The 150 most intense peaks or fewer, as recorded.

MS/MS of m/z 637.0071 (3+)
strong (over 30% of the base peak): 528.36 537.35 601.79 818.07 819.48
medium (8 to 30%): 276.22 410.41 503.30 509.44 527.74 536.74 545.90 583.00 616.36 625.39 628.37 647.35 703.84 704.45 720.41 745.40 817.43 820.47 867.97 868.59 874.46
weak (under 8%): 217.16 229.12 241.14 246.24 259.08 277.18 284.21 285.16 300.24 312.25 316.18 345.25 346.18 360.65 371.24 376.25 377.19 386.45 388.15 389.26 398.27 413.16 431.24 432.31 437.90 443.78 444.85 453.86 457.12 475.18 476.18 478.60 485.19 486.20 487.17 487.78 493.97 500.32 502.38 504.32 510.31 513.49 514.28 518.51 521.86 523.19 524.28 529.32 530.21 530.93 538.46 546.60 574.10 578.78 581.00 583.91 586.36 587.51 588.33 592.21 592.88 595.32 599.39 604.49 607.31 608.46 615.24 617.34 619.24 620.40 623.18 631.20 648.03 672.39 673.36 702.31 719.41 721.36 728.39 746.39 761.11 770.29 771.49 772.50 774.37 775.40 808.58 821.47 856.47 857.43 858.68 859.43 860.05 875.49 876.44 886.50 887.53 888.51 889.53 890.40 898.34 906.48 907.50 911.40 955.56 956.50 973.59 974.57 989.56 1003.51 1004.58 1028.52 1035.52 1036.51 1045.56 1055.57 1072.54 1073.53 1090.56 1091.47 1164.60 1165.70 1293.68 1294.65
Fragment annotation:
ion	m/z
y2 +TR	276.22
y3 +L	389.26
y4 +N	503.30
y5 +I	616.36
y6 +E	745.40
y7 +E	874.46
y8++ +E	502.38
y9 +S	1090.56
y9++	545.90
b3 +[+229.1629]-VDY	607.31
b4 +L	720.41
b5 +V	819.48
b5++	410.41
b6 +S	906.48
b7 +E	1035.52
b8 +E	1164.60
b8++	583.00
b9 +E	1293.68
b9++	647.35
b10++ +I	703.84
b12++ +NL	817.43
b13++ +T	867.97
y9-NH3	1073.53
y9-H2O++	536.74
b7-H2O++	509.44
y4 13C	504.32
b3 13C	608.46
y5 13C	617.34
b4 13C	721.36
y6 13C	746.39
b5 13C	820.47
b6 13C	907.50
b7 13C	1036.51
y9 13C	1091.47
b8 13C	1165.70
b9 13C	1294.65
Rank 1: [+229.1629]-VDYLVSEEEINLTR [almost certain, 99%]
Modified residues: a TMT 6/10/11-plex tag on the N-terminus | Molecular formula: C81[13C]4H138N19[15N]O29 | Theoretical neutral mass: 1908.0043 Da | Mass error: -2.5 ppm | Bonds covered: 11 of 13 | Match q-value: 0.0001 | Organism: Rattus norvegicus | Precursor neutral mass: 1907.999 Da | Residues the ladder does not order: V1-Y3

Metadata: In terms of species, the sample is from Rattus norvegicus. For digestion, trypsin was used. The measurements used Orbitrap Fusion Lumos as the mass spectrometer and CID for fragmentation. Low-resolution MS/MS; allow 0.5 m/z on fragment masses.